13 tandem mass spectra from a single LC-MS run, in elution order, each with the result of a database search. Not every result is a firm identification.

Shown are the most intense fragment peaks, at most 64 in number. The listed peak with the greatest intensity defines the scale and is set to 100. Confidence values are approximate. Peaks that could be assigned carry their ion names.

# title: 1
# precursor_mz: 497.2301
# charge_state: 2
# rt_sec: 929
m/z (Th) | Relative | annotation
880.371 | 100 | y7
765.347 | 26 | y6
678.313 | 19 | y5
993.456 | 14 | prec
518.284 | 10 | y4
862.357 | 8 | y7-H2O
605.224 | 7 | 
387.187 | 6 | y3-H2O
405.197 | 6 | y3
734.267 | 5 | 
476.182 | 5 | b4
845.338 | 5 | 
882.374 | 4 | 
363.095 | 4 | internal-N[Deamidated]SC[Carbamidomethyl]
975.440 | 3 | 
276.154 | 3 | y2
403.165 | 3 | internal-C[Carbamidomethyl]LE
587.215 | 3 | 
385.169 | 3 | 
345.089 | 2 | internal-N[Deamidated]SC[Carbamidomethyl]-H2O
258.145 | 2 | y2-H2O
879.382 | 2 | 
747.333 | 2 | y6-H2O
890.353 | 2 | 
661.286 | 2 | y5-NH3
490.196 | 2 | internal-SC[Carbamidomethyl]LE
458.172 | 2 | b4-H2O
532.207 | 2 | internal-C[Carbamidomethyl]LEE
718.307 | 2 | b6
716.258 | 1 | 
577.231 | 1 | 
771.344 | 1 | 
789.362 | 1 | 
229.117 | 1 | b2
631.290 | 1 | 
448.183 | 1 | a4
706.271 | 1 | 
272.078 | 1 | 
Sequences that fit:
* LN[Deamidated]SC[Carbamidomethyl]LEEK	99%
Molecular formula: C40H68N10O17S; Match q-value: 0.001

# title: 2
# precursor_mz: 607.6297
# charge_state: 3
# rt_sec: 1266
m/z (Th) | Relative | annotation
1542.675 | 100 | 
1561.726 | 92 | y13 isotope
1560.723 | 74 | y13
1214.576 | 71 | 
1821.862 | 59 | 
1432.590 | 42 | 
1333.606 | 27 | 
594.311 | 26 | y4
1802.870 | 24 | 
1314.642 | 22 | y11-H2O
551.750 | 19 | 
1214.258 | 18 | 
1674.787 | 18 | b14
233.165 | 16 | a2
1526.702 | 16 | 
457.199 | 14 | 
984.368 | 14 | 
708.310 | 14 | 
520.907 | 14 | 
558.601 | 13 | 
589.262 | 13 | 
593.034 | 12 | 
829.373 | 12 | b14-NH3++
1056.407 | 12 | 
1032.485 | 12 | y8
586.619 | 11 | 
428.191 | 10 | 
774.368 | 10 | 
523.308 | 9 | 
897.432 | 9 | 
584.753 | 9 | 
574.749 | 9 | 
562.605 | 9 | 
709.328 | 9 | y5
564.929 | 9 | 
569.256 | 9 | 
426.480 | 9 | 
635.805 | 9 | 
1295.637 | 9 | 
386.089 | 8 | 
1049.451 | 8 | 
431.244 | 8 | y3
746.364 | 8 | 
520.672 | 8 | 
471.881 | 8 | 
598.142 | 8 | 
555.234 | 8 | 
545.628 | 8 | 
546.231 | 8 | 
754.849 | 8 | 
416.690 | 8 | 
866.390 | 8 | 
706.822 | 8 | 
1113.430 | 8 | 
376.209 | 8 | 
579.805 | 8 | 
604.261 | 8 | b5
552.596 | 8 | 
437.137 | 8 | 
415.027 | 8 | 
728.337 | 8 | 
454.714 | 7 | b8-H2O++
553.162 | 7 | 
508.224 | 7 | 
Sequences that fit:
* FINNN[Deamidated]GKHSVDYFHK	60%
* FIN[Deamidated]NNGKHSVDYFHK	20%
* FINN[Deamidated]NGKHSVDYFHK	15%

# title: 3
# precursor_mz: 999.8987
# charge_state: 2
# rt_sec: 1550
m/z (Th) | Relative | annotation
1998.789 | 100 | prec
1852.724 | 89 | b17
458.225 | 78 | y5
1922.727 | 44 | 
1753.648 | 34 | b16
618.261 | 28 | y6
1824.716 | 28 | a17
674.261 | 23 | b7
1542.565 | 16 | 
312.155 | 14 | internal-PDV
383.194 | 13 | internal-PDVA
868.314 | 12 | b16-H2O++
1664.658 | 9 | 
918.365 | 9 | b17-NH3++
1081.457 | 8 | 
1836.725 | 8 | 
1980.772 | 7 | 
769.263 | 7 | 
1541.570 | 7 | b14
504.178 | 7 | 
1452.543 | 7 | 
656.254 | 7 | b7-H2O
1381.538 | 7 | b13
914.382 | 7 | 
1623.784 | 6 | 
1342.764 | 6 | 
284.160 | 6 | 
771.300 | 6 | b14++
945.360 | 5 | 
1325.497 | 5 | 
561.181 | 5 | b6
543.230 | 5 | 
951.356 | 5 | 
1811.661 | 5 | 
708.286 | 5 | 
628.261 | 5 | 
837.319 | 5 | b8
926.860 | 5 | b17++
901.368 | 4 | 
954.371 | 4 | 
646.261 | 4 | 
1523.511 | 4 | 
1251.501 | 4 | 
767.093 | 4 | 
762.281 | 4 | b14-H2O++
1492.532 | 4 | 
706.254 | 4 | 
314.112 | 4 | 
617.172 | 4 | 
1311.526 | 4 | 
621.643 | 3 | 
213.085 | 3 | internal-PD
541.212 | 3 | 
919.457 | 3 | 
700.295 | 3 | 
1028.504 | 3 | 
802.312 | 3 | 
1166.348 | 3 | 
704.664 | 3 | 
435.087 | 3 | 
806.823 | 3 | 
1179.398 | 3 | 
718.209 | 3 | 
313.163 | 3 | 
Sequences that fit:
* DTDGDGIYDKDDAC[Carbamidomethyl]PDVAG	90%
Molecular formula: C80H119N21O37S; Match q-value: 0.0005

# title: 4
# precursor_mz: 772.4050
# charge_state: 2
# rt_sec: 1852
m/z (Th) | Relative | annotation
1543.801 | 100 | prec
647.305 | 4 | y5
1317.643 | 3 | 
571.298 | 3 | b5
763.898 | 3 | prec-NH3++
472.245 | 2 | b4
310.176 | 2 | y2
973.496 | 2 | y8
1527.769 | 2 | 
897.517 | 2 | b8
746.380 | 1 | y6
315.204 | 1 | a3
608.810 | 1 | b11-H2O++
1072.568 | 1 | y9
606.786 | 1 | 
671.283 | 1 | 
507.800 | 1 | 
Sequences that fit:
* KVDEVNLVSSYYK	90%
Molecular formula: C70H110N16O23; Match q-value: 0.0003; From protein: DUF3570 domain-containing protein (SAMN05444388_12510, A0A1M5W928); Location: 33-45

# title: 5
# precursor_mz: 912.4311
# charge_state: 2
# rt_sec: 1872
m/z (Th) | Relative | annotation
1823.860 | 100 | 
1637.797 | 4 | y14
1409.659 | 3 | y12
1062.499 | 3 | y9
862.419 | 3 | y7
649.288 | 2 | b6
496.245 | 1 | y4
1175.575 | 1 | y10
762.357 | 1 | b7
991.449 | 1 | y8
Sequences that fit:
* ADIDYALAEAH[Carbamidomethyl]TTYGR	35%
* something else	65%

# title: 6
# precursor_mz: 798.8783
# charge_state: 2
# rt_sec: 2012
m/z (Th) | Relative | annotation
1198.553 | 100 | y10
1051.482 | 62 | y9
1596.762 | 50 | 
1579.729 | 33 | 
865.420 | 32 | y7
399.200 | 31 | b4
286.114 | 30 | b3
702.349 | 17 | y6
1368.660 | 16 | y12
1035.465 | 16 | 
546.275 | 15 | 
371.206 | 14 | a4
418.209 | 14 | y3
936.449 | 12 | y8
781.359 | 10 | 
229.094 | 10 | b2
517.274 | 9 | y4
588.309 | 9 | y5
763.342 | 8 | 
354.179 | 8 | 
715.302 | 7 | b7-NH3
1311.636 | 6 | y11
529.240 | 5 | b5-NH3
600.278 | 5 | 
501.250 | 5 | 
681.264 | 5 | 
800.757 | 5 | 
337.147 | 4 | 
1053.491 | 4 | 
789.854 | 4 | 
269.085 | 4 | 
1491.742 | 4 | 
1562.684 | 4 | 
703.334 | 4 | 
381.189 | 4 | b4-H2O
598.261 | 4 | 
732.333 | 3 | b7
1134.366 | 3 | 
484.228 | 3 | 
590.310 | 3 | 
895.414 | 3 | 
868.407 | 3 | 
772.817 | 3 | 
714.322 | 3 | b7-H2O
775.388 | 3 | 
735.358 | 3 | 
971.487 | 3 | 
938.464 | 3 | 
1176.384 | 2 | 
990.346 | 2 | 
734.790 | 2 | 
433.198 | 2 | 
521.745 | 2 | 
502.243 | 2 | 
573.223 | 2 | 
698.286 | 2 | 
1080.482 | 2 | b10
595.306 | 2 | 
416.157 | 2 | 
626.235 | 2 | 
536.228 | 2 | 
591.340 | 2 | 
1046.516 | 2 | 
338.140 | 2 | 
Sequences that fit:
* NNGIFN[Deamidated]AYNAVENR	99%
Molecular formula: C68H101N21O24; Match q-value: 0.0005

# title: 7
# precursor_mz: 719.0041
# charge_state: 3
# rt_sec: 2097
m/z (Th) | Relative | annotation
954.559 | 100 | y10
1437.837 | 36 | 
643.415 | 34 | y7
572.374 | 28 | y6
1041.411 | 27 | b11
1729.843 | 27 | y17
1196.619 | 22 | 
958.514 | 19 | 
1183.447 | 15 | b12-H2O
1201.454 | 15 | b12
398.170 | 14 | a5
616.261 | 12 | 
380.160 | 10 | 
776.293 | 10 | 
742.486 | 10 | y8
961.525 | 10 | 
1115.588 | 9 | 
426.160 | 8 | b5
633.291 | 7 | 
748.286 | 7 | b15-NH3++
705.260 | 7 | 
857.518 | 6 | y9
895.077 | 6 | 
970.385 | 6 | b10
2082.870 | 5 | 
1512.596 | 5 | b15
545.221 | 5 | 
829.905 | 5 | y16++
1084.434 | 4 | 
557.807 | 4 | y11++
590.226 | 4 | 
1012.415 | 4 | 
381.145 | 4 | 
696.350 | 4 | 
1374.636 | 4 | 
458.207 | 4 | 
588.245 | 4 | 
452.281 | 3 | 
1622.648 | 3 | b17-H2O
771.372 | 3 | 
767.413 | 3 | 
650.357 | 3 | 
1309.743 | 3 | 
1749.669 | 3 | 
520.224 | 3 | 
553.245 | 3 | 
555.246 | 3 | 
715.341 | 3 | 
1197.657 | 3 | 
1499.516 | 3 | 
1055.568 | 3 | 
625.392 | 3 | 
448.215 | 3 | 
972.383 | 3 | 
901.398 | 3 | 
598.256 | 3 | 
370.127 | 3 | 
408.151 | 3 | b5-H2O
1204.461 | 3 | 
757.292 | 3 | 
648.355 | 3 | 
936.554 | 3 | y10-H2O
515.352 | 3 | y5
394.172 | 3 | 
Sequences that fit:
* D[Dehydrated]GDGVADKDDAC[Carbamidomethyl]PDVAGLAALK	20%
* DGD[Dehydrated]GVADKDDAC[Carbamidomethyl]PDVAGLAALK	20%
* something else	60%

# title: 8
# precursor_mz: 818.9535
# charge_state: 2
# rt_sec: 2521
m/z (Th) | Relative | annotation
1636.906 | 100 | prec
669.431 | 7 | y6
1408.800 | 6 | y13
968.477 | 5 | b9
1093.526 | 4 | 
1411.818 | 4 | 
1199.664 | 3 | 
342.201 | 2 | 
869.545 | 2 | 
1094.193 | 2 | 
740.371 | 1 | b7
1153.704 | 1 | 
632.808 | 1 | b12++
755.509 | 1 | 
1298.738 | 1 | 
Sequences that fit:
* IDGRPSNIDPAQLLK	90%
Molecular formula: C71H121N21O23; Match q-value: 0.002

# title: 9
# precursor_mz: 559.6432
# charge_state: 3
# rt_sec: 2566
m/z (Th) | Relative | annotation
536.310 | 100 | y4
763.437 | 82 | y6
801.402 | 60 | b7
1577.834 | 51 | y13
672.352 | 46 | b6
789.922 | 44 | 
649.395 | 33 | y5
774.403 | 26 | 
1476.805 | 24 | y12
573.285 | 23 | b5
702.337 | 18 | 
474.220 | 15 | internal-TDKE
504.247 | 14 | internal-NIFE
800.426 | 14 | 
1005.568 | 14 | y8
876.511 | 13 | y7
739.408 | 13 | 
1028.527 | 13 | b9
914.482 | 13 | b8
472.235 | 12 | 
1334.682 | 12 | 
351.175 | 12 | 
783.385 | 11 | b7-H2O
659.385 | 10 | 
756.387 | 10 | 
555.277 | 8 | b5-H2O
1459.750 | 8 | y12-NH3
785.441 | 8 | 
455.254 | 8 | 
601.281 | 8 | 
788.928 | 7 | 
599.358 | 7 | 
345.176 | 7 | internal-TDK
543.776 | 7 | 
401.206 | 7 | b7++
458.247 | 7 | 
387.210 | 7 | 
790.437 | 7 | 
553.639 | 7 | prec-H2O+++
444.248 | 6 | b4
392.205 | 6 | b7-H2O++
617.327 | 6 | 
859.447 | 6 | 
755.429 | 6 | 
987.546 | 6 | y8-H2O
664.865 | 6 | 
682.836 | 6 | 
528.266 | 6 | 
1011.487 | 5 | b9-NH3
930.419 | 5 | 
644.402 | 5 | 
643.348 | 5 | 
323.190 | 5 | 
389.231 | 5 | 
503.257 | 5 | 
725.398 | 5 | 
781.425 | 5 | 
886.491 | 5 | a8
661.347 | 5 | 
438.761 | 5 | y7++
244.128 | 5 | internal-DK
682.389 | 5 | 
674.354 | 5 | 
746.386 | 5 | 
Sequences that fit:
* VTDKEVQ[Deamidated]INIFEIK	99%
Molecular formula: C76H125N17O25; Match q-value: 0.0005; From protein: Small ribosomal subunit protein uS3 (rpsC, A5FMZ4); Location: 93-106

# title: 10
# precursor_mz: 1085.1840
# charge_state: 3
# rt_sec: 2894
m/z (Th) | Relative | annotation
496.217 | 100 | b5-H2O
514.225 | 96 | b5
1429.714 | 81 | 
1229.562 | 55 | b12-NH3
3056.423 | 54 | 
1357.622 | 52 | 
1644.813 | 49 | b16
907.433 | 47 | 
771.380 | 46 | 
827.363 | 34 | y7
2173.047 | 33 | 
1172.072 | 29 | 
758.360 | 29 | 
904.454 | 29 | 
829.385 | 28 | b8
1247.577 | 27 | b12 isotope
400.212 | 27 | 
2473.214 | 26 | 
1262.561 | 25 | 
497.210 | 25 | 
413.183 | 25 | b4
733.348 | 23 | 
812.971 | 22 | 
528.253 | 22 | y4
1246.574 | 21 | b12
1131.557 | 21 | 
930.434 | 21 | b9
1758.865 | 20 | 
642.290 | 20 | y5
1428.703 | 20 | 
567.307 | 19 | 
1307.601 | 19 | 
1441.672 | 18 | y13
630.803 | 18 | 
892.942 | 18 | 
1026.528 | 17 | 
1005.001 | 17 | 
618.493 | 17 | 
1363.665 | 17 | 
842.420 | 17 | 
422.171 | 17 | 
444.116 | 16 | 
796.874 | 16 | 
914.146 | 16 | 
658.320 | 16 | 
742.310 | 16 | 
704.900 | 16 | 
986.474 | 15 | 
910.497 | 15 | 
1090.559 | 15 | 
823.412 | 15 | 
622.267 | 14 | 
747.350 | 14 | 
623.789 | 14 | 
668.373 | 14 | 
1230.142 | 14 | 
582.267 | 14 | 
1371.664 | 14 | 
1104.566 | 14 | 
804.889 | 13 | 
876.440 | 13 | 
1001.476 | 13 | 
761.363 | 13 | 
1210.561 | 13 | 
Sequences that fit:
* NNPSTPAFTNTTPTLSPAPSTDLTNANQFAY	90%
Molecular formula: C142H213N37O51; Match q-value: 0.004; From protein: Iron complex outermembrane recepter protein (SAMN05444388_101451, A0A1M5GK54); Location: 896-926

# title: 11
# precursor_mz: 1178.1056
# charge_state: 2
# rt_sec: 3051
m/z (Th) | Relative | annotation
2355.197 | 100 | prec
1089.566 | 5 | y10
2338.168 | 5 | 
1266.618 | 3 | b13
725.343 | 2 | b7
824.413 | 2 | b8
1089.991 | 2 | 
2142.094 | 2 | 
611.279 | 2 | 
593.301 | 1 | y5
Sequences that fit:
* DPN[Deamidated]GNIIVNSAGIPLATNGFDVR	40%
* DPNGN[Deamidated]IIVNSAGIPLATNGFDVR	10%
* something else	50%

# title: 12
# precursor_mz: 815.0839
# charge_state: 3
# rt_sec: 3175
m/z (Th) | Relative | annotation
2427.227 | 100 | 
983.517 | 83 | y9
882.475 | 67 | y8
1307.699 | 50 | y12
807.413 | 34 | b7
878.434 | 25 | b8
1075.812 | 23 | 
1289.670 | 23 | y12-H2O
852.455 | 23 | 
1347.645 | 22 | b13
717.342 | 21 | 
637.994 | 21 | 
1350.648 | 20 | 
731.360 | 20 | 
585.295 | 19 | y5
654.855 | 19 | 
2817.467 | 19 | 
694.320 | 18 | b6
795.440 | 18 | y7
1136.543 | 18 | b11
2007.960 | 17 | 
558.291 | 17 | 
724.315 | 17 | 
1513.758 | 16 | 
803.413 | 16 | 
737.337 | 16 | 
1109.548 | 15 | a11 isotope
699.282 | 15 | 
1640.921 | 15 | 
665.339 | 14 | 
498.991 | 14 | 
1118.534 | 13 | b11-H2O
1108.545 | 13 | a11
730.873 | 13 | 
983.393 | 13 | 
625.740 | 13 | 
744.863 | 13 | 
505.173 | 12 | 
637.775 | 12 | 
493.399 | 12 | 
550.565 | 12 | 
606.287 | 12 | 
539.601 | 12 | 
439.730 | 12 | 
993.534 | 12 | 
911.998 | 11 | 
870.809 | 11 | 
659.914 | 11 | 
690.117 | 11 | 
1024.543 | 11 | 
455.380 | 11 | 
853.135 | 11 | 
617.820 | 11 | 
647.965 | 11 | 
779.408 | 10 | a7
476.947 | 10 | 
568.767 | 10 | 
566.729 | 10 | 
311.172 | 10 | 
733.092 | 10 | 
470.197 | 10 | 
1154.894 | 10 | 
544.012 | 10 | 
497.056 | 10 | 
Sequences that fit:
* PFYNTALAGSNPNLTSPLSFGFK	90%
Molecular formula: C114H167N27O33; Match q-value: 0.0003

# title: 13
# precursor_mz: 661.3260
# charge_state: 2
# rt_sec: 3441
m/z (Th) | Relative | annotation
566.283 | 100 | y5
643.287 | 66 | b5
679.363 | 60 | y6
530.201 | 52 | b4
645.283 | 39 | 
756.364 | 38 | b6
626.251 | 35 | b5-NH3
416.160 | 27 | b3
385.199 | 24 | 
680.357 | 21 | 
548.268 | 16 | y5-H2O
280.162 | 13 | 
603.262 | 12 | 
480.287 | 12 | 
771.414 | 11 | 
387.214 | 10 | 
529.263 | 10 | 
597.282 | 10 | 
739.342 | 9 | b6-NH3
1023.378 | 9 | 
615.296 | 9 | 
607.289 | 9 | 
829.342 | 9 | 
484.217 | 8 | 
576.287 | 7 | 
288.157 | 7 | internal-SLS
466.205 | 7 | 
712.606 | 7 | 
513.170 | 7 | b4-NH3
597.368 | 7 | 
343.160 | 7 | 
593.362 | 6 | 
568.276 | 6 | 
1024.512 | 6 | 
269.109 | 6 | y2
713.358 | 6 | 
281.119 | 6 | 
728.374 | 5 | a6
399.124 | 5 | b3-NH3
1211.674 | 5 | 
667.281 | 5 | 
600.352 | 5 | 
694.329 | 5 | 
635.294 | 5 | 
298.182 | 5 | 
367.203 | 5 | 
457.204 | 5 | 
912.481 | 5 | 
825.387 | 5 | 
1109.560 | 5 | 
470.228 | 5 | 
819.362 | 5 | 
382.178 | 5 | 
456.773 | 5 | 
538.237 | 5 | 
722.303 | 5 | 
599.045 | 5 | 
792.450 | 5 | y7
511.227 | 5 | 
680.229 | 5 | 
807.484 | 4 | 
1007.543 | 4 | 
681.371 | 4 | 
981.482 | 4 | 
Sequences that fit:
* DNWNILPSLSY	99%
Molecular formula: C61H88N14O19; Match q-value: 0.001

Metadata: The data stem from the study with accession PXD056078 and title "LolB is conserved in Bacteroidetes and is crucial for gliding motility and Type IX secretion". Sample source (organism): Flavobacterium johnsoniae. Digestion: trypsin. Mass spectrometer used: timsTOF Pro.